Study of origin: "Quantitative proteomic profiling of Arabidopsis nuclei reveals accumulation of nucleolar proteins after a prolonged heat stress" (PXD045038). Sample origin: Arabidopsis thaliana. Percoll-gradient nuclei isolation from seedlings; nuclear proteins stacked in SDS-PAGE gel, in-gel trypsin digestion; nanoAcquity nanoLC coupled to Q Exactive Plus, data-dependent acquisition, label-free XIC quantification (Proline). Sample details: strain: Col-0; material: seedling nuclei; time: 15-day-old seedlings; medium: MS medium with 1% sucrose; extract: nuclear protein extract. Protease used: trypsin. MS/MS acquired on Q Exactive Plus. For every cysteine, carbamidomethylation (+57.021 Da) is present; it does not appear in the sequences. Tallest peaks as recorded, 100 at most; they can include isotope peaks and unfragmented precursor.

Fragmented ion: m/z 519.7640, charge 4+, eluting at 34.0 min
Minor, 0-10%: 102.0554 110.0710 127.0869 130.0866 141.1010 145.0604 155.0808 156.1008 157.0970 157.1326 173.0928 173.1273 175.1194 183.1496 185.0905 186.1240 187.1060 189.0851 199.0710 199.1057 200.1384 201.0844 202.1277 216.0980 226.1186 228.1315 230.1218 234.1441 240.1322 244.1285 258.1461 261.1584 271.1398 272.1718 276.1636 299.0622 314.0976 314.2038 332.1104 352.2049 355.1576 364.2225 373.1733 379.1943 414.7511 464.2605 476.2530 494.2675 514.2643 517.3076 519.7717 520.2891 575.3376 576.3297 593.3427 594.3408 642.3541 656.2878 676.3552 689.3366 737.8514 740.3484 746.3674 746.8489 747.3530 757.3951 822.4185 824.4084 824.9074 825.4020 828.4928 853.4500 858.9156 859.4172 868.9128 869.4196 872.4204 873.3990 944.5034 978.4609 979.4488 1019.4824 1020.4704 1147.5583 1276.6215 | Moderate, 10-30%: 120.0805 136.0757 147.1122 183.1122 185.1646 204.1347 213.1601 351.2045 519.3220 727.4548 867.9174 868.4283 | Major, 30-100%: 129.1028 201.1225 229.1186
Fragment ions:
a2 201.1225
y1-H2O 129.1028
b2 229.1186
y15++ 867.9174
immonium Y 136.0757
y1 147.1122
y2 204.1347
immonium F 120.0805
y3 351.2045
a2 isotope 202.1277
y12++ 746.3674
y8 1019.4824
GV internal 157.0970
y4 514.2643
DK internal 244.1285
y1-NH3 130.0866
y6-NH3 740.3484
y14++ 824.4084
y2-H2O 186.1240
EK-H2O internal 240.1322
y6++ 379.1943
y15-NH3++ 859.4172
GVN internal 271.1398
SG internal 145.0604
y12-NH3++ 737.8514
y14++ isotope 824.9074
y5 642.3541
y9 1147.5583
y7 872.4204
y2-NH3 187.1060
NT internal 216.0980
y6 757.3951
y14++ 2nd isotope 825.4020
y11++ 689.3366
y3 isotope 352.2049
y15-H2O++ 858.9156
EK internal 258.1461
immonium E 102.0554
b2 isotope 230.1218
a3 314.2038
y10 1276.6215
DISG internal 373.1733
Peptide call: IDISGVNTEKFDDKYFGK
ID confidence: firm, 99%
Mods: none; Molecular formula: C94H142N22O31; Mass error: +2.8 ppm; Cleavages seen: 15 of 17; Species: Arabidopsis thaliana; Residues whose order the peaks leave open: I1-D2, G5-V6